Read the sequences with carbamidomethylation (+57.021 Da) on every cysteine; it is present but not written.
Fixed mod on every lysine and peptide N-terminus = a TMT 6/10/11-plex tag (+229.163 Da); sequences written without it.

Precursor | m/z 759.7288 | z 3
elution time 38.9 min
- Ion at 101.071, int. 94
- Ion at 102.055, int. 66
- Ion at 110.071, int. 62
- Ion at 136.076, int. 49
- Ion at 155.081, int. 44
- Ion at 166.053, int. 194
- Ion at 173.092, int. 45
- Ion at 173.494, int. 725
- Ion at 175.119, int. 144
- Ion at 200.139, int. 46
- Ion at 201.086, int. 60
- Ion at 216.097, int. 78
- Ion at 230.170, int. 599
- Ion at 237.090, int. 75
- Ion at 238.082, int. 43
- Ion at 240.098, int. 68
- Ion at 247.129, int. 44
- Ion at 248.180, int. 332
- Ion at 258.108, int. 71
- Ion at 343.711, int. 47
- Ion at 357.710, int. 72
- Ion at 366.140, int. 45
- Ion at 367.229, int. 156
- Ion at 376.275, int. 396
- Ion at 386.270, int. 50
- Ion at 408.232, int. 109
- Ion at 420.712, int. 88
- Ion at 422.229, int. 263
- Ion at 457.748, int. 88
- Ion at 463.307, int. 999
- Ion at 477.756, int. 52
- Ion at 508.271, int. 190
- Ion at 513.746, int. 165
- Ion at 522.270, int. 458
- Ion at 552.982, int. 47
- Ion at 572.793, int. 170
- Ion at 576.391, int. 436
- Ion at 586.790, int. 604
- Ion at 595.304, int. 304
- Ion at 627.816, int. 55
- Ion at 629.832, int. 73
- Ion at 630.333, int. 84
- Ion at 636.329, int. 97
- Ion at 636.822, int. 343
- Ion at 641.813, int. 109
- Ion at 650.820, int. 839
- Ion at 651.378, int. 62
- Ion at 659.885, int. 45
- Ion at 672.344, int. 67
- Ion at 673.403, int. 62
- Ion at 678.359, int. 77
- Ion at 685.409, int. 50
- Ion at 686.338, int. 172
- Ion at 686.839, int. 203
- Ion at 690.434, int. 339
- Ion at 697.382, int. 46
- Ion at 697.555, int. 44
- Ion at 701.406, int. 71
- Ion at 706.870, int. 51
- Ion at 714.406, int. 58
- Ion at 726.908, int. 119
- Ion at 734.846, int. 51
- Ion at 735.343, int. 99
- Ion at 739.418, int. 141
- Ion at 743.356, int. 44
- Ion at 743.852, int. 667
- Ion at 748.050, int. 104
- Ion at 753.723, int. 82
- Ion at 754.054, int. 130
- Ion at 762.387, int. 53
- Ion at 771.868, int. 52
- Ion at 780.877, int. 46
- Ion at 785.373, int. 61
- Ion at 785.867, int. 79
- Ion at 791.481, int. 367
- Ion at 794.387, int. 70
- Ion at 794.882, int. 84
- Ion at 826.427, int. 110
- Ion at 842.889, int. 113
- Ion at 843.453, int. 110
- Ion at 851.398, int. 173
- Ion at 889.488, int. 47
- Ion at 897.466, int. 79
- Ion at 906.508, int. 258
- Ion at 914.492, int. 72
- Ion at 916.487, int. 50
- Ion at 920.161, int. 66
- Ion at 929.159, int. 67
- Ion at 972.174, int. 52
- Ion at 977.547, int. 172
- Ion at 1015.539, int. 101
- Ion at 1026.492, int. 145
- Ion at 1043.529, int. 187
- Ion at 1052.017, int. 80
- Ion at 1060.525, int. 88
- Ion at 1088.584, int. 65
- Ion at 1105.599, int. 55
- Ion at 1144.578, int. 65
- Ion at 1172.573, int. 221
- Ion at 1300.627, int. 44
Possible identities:
1) RQAEEAEEQAN(+0.98)TNLSK: 99%
Modifications: deamidation on N11; Formula: C88[13C]8H159N25[15N]2O36; Calculated monoisotopic mass: 2276.1650 Da; Precursor error: -0.2 ppm; Explained intensity: 64%; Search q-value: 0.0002; Observed mass: 2276.165 Da; Order not shown by the fragments: Q2-E4
Peak annotations: 376.275 y1 | 463.307 y2 | 576.391 y3 | 690.434 y4 | 791.481 y5 | 906.508 y6 | 977.547 y7 | 1105.599 y8 | 386.270 b1 | 714.406 b4 | 357.710 b4++ | 843.453 b5 | 422.229 b5++ | 914.492 b6 | 457.748 b6++ | 1043.529 b7 | 522.270 b7++ | 1172.573 b8 | 586.790 b8++ | 1300.627 b9 | 650.820 b9++ | 686.338 b10++ | 743.852 b11++ | 851.398 b13++ | 673.403 y4-NH3 | 889.488 y6-NH3 | 1088.584 y8-NH3 | 697.382 b4-NH3 | 826.427 b5-NH3 | 897.466 b6-NH3 | 641.813 b9-H2O++ | 734.846 b11-H2O++ | 735.343 b11-NH3++ | 785.373 b12-H2O++ | 785.867 b12-NH3++ | 842.889 b13-NH3++ | 1015.539 a7 | 1144.578 a8 | 753.723 p-H2O+++ | 754.054 p-NH3+++ | 173.092 AE-CO internal | 201.086 AE internal | 216.097 TN internal | 240.098 EQ-H2O internal | 258.108 EQ internal | 101.071 immonium Q | 102.055 immonium E | 230.170 whole tag | 686.839 b10++ iso1

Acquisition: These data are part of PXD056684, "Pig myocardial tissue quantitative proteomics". Sample from Sus scrofa domesticus. Experimental condition: strain: Large White; material: myocardial tissue. Proteolysis was carried out with trypsin. Acquired on Orbitrap Fusion with HCD.